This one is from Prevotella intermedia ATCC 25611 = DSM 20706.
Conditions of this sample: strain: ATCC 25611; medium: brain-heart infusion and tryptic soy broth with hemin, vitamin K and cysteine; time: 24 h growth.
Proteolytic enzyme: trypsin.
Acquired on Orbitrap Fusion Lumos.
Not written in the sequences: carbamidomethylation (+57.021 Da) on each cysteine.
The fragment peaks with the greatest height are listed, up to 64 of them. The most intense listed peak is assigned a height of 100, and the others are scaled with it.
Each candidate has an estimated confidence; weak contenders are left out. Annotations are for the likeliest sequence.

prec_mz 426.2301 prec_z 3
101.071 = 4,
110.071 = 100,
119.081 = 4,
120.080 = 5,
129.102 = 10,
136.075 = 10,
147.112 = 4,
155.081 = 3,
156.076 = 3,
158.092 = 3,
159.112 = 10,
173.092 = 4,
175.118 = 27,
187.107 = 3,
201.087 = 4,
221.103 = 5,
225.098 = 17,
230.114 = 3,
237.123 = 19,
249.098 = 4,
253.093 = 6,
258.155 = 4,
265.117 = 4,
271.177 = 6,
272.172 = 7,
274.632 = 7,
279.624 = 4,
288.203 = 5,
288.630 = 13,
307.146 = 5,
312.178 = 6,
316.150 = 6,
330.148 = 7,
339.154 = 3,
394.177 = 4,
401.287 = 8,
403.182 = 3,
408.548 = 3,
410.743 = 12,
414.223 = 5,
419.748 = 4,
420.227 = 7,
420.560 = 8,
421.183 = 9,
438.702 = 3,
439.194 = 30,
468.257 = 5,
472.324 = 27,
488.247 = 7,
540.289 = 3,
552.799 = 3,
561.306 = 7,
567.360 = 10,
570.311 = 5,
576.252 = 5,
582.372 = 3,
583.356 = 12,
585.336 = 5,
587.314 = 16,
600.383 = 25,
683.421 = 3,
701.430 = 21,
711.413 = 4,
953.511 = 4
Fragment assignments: 175.118 [y1 +R] | 288.203 [y2 +L] | 401.287 [y3 +L] | 472.324 [y4 +A] | 600.383 [y5 +Q] | 701.430 [y6 +T] | 419.748 [y7^2 +H] | 953.511 [y8 +D] | 570.311 [y10^2 +SV] | 225.098 [b2 +HS] | 439.194 [b4 +VD] | 576.252 [b5 +H] | 288.630 [b5^2] | 339.154 [b6^2 +T] | 403.182 [b7^2 +Q] | 438.702 [b8^2 +A] | 158.092 [y1-NH3] | 271.177 [y2-NH3] | 583.356 [y5-NH3] | 683.421 [y6-H2O] | 410.743 [y7-H2O^2] | 468.257 [y8-H2O^2] | 561.306 [y10-H2O^2] | 421.183 [b4-H2O] | 279.624 [b5-H2O^2] | 330.148 [b6-H2O^2] | 394.177 [b7-H2O^2] | 420.227 [parent-H2O^3] | 159.112 [int SV-CO] | 187.107 [int SV] | 230.114 [int TQ] | 253.093 [int DH] | 101.071 [immonium Q] | 110.071 [immonium H] | 420.560 [parent-H2O^3 M+1]
What it could be:
* HSVDHTQALLR (99%)
Molecular formula: C54H89N19O17
Monoisotopic mass: 1275.6684 Da
Cleavages seen: 10 of 10
Measured neutral mass: 1275.668 Da